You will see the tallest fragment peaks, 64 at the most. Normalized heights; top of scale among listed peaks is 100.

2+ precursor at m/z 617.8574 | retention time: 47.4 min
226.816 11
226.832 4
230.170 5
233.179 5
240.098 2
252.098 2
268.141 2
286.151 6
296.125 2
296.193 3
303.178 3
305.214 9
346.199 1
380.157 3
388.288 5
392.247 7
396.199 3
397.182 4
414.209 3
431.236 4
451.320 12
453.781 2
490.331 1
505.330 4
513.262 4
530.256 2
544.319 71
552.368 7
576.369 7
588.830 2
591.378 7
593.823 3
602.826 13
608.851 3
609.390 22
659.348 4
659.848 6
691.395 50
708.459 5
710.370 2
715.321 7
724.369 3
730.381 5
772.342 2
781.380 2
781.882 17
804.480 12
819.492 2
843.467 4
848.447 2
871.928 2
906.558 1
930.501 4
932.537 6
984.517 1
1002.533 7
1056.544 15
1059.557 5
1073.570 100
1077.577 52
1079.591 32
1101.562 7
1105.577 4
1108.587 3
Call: [+304.2071]-SLADIQQR
Confidence: very high
PTMs: a TMTpro tag on the N-terminus
Calculated monoisotopic mass: 1233.7002 Da
Matched intensity: 33%
Cleavages seen: 6 of 7
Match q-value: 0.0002
Order not shown by the fragments: Q7-R8
Matched peaks:
* 286.15 = y2-NH3
* 303.18 = y2
* 305.21 = whole tag
* 392.25 = b1
* 414.21 = y3-NH3
* 431.24 = y3
* 505.33 = b2
* 544.32 = y4
* 576.37 = b3
* 608.85 = parent-H2O++
* 659.35 = y5
* 691.40 = b4
* 730.38 = y6
* 804.48 = b5
* 843.47 = y7
* 932.54 = b6

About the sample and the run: The enzyme used for digestion was trypsin. What were the spectra measured on? Orbitrap Fusion Lumos.